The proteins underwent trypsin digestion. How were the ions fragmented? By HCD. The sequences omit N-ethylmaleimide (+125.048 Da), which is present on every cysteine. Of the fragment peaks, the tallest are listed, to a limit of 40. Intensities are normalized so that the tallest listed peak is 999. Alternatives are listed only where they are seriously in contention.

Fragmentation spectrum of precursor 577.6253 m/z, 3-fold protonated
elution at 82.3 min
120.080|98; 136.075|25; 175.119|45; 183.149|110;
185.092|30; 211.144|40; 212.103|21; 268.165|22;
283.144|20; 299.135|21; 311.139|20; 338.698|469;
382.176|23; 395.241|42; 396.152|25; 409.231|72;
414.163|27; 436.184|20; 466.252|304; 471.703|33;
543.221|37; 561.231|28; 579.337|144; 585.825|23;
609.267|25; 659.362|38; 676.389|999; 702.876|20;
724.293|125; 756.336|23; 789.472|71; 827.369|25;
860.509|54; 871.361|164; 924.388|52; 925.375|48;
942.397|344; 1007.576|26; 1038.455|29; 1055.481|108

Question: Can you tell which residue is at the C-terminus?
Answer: R, arginine.

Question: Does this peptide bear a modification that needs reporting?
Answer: No, none.

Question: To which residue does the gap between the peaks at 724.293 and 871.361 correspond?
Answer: The difference is 147.068, which corresponds to phenylalanine (F), residue mass 147.068.

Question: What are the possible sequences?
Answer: DPNSFYFALPIGPHR
How sure: almost certain, 98%

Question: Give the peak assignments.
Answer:
* 676.39 = y6
* 338.70 = y6++
* 942.40 = b8
* 466.25 = y4
* 871.36 = b7
* 579.34 = y5
* 724.29 = b6
* 183.15 = int(LP-CO)
* 1055.48 = b9
* 120.08 = F immonium
* 409.23 = y3
* 789.47 = y7
* 860.51 = y8
* 924.39 = b8-H2O
* 925.38 = b8-NH3
* 175.12 = y1
* 395.24 = y7++
* 211.14 = int(LP)
* 659.36 = y11++
* 543.22 = b5-H2O
* 185.09 = a2
* 1038.46 = b9-NH3
* 561.23 = b5
* 414.16 = b4
* 1007.58 = y9
* 136.08 = Y immonium
* 396.15 = b4-H2O
* 609.27 = int(PNSFY)
* 756.34 = int(PNSFYF)
* 382.18 = int(YFA)
* 585.83 = y10++
* 268.17 = int(PIG)
* 212.10 = int(PN)
* 299.14 = a3
* 311.14 = int(FY)
* 702.88 = y12++
* 283.14 = int(FY-CO)

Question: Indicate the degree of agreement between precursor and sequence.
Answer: -2.1 ppm, based on a calculated m/z of 577.6265.

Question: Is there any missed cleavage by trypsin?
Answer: No.

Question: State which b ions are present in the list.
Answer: b4, b5, b6, b7, b8 and b9.

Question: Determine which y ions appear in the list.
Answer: y1, y3, y4, y5, y6, y7, y8, y9, y10, y11 and y12.